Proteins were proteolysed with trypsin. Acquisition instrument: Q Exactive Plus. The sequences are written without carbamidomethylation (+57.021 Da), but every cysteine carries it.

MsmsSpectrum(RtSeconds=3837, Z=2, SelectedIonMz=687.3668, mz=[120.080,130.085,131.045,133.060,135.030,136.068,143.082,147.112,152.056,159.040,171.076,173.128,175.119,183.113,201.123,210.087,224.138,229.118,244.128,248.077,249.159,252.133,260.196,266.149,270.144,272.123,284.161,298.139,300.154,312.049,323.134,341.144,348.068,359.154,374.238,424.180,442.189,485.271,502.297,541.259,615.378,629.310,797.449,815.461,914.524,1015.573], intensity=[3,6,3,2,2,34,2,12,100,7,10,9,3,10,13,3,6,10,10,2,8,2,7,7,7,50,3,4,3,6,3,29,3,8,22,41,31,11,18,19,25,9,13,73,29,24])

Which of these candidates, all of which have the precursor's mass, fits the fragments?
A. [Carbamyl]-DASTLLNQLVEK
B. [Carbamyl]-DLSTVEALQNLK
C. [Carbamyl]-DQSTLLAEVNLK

Answer: B ([Carbamyl]-DLSTVEALQNLK). Matched b and y ion counts: 2 for A, 11 for B and 4 for C.

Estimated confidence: 0.90
Peak identities:
* 130.09 = y1-NH3
* 131.05 = a1
* 147.11 = y1
* 159.04 = b1
* 173.13 = internal LS-CO
* 183.11 = internal LS-H2O
* 201.12 = internal LS
* 229.12 = internal VE
* 244.13 = a2
* 260.20 = y2
* 272.12 = b2
* 300.15 = internal VEA
* 341.14 = b3-H2O
* 359.15 = b3
* 374.24 = y3
* 442.19 = b4-H2O
* 485.27 = y4-NH3
* 502.30 = y4
* 541.26 = b5-H2O
* 615.38 = y5
* 797.45 = y7-H2O
* 815.46 = y7
* 914.52 = y8
* 1015.57 = y9